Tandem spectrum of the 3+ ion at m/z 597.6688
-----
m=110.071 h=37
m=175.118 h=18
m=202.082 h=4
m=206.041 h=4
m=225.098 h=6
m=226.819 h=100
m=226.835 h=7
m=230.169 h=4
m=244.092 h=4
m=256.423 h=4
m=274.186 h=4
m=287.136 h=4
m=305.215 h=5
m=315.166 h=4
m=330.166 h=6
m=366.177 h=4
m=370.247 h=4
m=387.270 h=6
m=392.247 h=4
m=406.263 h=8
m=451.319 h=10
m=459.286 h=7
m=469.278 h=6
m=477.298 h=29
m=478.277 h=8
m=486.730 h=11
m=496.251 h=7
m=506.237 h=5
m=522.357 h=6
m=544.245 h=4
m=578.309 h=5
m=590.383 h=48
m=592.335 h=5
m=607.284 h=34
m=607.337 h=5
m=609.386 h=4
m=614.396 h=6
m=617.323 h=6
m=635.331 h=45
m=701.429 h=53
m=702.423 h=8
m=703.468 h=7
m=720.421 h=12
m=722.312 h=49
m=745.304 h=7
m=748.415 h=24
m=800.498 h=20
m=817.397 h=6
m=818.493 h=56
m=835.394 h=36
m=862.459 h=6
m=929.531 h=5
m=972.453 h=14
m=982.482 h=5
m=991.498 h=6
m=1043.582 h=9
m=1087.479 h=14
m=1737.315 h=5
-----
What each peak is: y1 +R = 175.12; y2 +V = 274.19; y3 +L = 387.27; y5 +NI = 614.40; y6 +S = 701.43; y7 +V = 800.50; y8 +E = 929.53; y9 +N = 1043.58; b1 +(+304.21)-S = 392.25; b3 +EG = 578.31; b4 +G = 635.33; b5 +L = 748.42; b6 +N = 862.46; b7 +E = 991.50; y3-NH3 = 370.25; b4-H2O = 617.32; a4 = 607.34; a5 = 720.42; internal-EGG = 244.09; internal-SNI = 315.17; whole tag = 305.22
Hits:
  (+304.21)-SEGGLNEVSNILVR | almost certain
PTMs: a TMTpro tag on the N-terminus; Chemical formula: C70[13C]7H132N20[15N]2O26; Calculated monoisotopic mass: 1789.9859 Da; Precursor mass error: -0.7 ppm; Explained intensity: 30%; Precursor neutral mass: 1789.985 Da

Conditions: The digestion used trypsin. What were the spectra measured on? Orbitrap Fusion Lumos.